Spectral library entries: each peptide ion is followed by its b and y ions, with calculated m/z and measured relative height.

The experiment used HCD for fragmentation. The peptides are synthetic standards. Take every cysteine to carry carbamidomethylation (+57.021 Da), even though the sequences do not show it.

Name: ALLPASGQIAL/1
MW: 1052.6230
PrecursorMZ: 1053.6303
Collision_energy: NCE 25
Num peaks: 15
185.128 2 b2+
298.213 3 b3+
316.223 1 y3+
395.265 2 b4+
444.282 1 y4+
466.302 3 b5+
501.303 1 y5+
553.334 8 b6+
588.335 6 y6+
610.356 5 b7+
738.414 43 b8+
756.425 100 y8+
851.499 59 b9+
869.509 22 y9+
922.536 30 b10+

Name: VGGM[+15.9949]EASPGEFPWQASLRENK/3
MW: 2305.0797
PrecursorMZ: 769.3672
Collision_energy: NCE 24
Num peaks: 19
147.113 12 y1+
157.097 7 b2+
214.119 11 b3+
261.156 10 y2+
361.154 23 b4+
473.259 12 y8++
490.197 14 b5+
561.234 15 b6+
614.825 27 y10++
648.266 16 b7+
688.359 21 y11++
746.416 12 y6+
781.392 10 y13++
817.453 13 y7+
829.918 100 y14++
873.434 75 y15++
908.952 37 y16++
973.474 26 y17++
1228.643 13 y10+

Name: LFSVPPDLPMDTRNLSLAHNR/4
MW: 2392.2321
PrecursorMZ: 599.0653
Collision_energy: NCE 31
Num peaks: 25
175.119 14 y1+
233.130 3 y6+++
261.160 30 b2+
289.162 3 y2+
348.192 21 b3+
349.191 4 y6++
394.555 4 y10+++
426.221 6 y3+
447.260 4 b4+
497.258 5 y4+
508.928 7 y13+++
591.329 85 y10++
610.342 5 y5+
617.316 13 y16+++
648.842 5 y11++
649.667 100 y17+++
697.374 4 y6+
714.362 12 y12++
756.393 17 b7+
762.889 49 y13++
819.431 23 y14++
876.944 12 y15++
924.501 3 y8+
925.471 34 y16++
973.997 7 y17++

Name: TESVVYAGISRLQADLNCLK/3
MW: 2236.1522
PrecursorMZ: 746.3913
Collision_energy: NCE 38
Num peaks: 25
147.113 36 y1+
231.098 100 b2+
260.197 26 y2+
318.130 47 b3+
417.198 11 b4+
420.228 30 y3+
516.266 4 b5+
534.270 17 y4+
647.354 23 y5+
659.351 5 y11++
715.893 2 y12++
744.404 19 y13++
762.381 6 y6+
779.922 21 y14++
833.419 6 y7+
861.454 31 y15++
910.988 15 y16++
960.522 6 y17++
961.477 6 y8+
1004.038 7 y18++
1068.560 8 y19++
1074.561 2 y9+
1317.694 4 y11+
1487.800 4 y13+
1558.837 2 y14+

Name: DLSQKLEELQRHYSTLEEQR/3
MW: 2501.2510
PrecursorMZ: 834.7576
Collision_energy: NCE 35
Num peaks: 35
175.119 38 y1+
229.118 67 b2+
303.178 71 y2+
316.150 18 b3+
432.220 19 y3+
444.209 4 b4+
561.263 6 y4+
572.304 2 b5+
581.778 6 y9++
659.829 9 y10++
670.862 3 b11++
674.347 6 y5+
685.388 11 b6+
723.858 11 y11++
739.392 4 b12++
775.394 8 y6+
780.400 27 y12++
814.430 6 b7+
820.923 3 b13++
844.921 32 y13++
862.427 22 y7+
864.439 3 b14++
909.442 66 y14++
914.963 3 b15++
943.473 3 b8+
965.984 100 y15++
971.505 5 b16++
1025.490 13 y8+
1030.032 52 y16++
1036.026 3 b17++
1094.061 13 y17++
1100.548 4 b18++
1137.577 26 y18++
1162.549 12 y9+
1164.577 3 b19++